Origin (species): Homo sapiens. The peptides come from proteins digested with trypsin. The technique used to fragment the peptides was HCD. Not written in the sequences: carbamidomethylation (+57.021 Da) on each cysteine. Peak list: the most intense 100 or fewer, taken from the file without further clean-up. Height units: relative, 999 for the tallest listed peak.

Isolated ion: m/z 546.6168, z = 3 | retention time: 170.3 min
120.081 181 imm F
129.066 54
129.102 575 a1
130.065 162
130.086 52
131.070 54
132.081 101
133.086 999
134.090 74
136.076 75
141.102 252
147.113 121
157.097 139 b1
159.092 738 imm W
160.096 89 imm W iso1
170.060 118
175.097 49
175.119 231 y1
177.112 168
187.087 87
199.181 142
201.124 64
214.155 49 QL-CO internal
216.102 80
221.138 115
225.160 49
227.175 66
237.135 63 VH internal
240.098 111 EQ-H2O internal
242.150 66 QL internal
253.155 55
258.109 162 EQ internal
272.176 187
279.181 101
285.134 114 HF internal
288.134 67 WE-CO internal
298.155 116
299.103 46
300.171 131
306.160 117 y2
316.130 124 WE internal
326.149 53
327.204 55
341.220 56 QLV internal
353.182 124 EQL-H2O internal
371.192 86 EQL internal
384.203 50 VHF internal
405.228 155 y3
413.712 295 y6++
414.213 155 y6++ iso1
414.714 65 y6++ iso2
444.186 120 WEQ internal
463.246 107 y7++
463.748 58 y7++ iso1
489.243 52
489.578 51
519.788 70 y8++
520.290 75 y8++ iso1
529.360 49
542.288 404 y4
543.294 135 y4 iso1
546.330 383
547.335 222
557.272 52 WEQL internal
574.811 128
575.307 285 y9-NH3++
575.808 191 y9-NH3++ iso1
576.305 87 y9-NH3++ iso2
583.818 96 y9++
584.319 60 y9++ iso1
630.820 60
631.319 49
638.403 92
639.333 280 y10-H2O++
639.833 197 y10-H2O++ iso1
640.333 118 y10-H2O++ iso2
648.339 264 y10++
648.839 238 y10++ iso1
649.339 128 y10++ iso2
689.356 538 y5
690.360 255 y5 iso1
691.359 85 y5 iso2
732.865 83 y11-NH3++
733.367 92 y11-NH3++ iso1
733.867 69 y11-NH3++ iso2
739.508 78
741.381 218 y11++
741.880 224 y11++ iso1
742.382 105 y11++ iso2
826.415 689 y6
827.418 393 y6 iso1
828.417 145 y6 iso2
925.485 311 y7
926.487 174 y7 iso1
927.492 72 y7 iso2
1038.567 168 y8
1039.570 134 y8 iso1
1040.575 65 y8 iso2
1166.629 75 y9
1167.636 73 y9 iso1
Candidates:
1. (carb)-LWEQLVHFHVMR - almost certain, 99%
Precursor error: -0.7 ppm
Intensity explained: 69%
Measured neutral mass: 1636.829 Da
Residues the ladder does not order: none